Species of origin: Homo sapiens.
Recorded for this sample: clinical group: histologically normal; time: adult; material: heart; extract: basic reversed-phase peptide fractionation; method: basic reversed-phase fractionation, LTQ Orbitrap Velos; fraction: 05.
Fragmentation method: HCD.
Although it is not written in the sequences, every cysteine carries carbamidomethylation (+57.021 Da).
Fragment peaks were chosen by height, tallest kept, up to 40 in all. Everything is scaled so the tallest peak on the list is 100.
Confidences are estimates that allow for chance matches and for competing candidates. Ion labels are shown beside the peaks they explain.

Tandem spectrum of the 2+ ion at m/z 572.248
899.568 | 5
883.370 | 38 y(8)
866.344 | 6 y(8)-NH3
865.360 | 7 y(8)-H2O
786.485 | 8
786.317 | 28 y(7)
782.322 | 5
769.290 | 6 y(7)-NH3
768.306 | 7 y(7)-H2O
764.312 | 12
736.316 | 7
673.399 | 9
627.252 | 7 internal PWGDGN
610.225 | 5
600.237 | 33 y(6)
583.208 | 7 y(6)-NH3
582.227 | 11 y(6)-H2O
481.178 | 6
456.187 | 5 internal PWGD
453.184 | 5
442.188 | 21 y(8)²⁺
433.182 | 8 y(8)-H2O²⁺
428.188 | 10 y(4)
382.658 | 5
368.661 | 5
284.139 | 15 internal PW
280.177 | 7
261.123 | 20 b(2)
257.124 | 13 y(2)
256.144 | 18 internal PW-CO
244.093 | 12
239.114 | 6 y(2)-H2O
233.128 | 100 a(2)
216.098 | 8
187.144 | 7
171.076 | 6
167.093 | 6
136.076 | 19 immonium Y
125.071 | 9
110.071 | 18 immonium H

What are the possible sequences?
* PYPWGDGNHT, confident, 99%